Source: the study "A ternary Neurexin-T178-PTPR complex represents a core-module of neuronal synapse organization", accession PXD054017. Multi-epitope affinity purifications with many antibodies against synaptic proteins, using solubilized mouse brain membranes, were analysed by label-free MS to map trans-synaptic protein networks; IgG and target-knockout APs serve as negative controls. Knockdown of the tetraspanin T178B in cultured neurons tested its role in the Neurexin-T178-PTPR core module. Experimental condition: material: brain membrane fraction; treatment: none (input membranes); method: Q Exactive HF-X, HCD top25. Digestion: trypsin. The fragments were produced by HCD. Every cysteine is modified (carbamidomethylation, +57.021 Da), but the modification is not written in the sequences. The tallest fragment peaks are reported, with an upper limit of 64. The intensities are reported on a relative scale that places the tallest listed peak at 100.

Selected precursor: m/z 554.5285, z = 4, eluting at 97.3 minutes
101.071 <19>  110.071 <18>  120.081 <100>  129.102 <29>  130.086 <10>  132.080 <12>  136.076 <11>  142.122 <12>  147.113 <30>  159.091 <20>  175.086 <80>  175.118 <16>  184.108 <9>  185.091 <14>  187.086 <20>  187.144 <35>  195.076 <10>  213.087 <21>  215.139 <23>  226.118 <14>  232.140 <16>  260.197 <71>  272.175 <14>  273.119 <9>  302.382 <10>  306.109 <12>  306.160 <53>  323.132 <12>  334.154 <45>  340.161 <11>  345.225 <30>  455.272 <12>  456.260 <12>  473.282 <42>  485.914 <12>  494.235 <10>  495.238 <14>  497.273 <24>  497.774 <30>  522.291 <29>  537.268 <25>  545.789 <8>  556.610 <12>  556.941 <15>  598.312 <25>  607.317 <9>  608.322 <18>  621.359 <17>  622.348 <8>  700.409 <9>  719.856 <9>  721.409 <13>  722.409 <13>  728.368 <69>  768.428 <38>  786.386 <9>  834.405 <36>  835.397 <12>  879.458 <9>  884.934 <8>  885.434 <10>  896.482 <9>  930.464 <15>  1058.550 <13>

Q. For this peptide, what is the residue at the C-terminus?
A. Arginine, written R.

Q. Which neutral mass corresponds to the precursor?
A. 2214.085 Da = 4 × (m/z − 1.00728).

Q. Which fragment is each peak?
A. 175.118 (y1), 232.140 (y2), 345.225 (y3), 473.282 (y4), 700.409 (y6), 930.464 (y8), 1058.550 (y9), 598.312 (y10++), 728.368 (y12++), 485.914 (y12+++), 834.405 (y14++), 556.610 (y14+++), 884.934 (y15++), 334.154 (b2), 455.272 (y4-H2O), 456.260 (y4-NH3), 719.856 (y12-NH3++), 306.160 (a2), 185.091 (int. PD-CO), 187.144 (int. IT-CO), 213.087 (int. PD), 215.139 (int. IT), 101.071 (imm(Q)), 110.071 (imm(H)), 120.081 (imm(F)), 136.076 (imm(Y)), 159.091 (imm(W)), 556.941 (y14+++ isotope), 885.434 (y15++ isotope)

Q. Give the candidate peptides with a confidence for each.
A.
- FWITPDPYHKDDNIQIGR [0.99]

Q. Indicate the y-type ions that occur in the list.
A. y1, y2, y3, y4, y6, y8, y9, y10, y12, y14 and y15.

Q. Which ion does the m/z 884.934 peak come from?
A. At m/z 884.934 the ion is y15++, which denotes the last 15 residues (TPDPYHKDDNIQIGR), charge 2+.

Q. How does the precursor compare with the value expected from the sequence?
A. Against the calculated m/z of 554.5287, the error is -0.4 ppm.

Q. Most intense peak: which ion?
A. m/z 120.081 corresponds to imm(F), i.e. the immonium ion of phenylalanine.